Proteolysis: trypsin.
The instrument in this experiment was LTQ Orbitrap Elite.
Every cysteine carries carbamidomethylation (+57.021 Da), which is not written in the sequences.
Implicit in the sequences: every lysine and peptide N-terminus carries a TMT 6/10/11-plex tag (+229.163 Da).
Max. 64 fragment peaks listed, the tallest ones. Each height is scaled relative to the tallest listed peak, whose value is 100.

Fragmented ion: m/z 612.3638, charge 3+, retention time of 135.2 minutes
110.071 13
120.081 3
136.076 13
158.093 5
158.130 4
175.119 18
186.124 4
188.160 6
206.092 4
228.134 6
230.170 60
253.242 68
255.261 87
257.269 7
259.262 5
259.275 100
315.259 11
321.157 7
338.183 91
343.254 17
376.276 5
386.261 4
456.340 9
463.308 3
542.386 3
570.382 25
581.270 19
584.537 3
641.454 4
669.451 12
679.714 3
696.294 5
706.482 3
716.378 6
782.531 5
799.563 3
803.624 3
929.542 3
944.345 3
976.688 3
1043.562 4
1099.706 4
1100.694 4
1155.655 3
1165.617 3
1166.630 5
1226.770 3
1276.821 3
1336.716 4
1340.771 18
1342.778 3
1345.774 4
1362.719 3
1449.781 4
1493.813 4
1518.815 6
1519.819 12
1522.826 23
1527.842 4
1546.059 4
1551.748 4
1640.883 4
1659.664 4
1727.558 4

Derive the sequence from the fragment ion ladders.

The precursor's neutral mass is 1834.070 Da, given m/z 612.3638 and charge 3+.

y-ion ladder, read starting at the C-terminus, from H2O plus a proton (19.018):
y1 175.119: +156.101 = R
y2 338.183: +163.064 = Y
y4 581.270: +243.087 = a gap, perhaps D + Q, or E + N, or G + W
y5 696.294: +115.024 = D
y7 1166.630: +470.336 = a gap, perhaps K(+229.16) + L/I
The last y ion falls 668.45 short of MH+, which corresponds to residues left unassigned

b ladder from the N-terminus, baseline proton = 1.007:
b1 343.254: +342.247 = L/I with the terminal +229.16
b2 456.340: +113.086 = L/I
b3 570.382: +114.042 = N
b4 669.451: +99.069 = V
b5 782.531: +113.080 = L/I

The complement of y 696.294 lies 357.26 from b 782.531: K(+229.16)

So far the sequence reads LLNVLKD<243.087>YR, with masses in place of the unread parts. L is written for L/I.

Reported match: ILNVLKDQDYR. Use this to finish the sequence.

QD accounts for the 243.087 gap (calc. 243.086).
Calculated mass 1834.072 Da; observed 1834.070 Da.

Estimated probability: 99%
Identified fragments: 175.119 = y1 | 338.183 = y2 | 581.270 = y4 | 696.294 = y5 | 1166.630 = y7 | 343.254 = b1 | 456.340 = b2 | 570.382 = b3 | 669.451 = b4 | 782.531 = b5 | 158.093 = y1-NH3 | 321.157 = y2-NH3 | 1362.719 = y9-NH3 | 315.259 = a1 | 542.386 = a3 | 641.454 = a4 | 716.378 = internal-KDQD | 136.076 = Imm-Y | 230.170 = cleaved tag